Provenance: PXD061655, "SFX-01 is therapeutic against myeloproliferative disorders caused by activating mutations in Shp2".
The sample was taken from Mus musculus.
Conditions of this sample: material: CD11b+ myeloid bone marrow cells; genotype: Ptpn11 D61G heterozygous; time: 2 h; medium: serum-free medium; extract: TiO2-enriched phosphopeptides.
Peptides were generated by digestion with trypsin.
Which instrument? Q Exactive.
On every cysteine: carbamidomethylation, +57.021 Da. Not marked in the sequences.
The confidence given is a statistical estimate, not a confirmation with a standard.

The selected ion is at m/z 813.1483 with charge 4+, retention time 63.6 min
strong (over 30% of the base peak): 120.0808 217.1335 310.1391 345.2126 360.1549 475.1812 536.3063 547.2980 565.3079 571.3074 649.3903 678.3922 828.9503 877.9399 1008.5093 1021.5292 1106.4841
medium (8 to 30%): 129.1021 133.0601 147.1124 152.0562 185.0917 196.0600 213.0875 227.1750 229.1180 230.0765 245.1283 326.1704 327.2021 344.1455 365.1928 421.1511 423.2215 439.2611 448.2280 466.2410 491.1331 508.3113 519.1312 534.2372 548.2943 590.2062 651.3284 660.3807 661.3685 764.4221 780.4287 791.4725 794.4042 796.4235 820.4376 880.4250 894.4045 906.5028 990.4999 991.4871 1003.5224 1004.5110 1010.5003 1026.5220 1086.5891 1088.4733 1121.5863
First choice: INHTVILDDPFDDPPDLLIPDRS(+79.97)PEPTK [0.99]
Mods: phosphorylation on S23
Molecular formula: C142H222N35O50P
Error: -0.0 ppm
Matched intensity: 82%
Cleavages seen: 13 of 27
Source protein: Peptidyl-prolyl cis-trans isomerase-like 4 (Ppil4, Q9CXG3)
Taxon: Mus musculus
Matched peaks: 1008.5093 -> y9-H3PO4; 828.9503 -> y15-H3PO4++; 678.3922 -> b6; 345.2126 -> y3; 475.1812 -> internal-DDPF; 565.3079 -> b5; 1021.5292 -> b9; 360.1549 -> internal-DPF; 547.2980 -> b5-H2O; 217.1335 -> internal-PF-CO; 1106.4841 -> y9; 536.3063 -> internal-PPDLL; 877.9399 -> y15++; 571.3074 -> y5; 649.3903 -> internal-PPDLLI; 310.1391 -> internal-DPP; 120.0808 -> F immonium; 466.2410 -> b4; 213.0875 -> internal-DP; 365.1928 -> b3; 245.1283 -> internal-PF; 344.1455 -> internal-LDD; 660.3807 -> b6-H2O; 185.0917 -> internal-DP-CO; 1003.5224 -> b9-H2O; 791.4725 -> b7; 1121.5863 -> y10-H3PO4; 326.1704 -> internal-PDL; 448.2280 -> b4-H2O; 227.1750 -> internal-IL; 423.2215 -> internal-PPDL; 147.1124 -> y1; 1004.5110 -> b9-NH3; 906.5028 -> b8; 661.3685 -> b6-NH3; 894.4045 -> y7; 229.1180 -> y4-NH3++; 129.1021 -> y1-H2O; 780.4287 -> y14-H3PO4++; 796.4235 -> y7-H3PO4; 327.2021 -> y3-H2O; 1088.4733 -> y9-H2O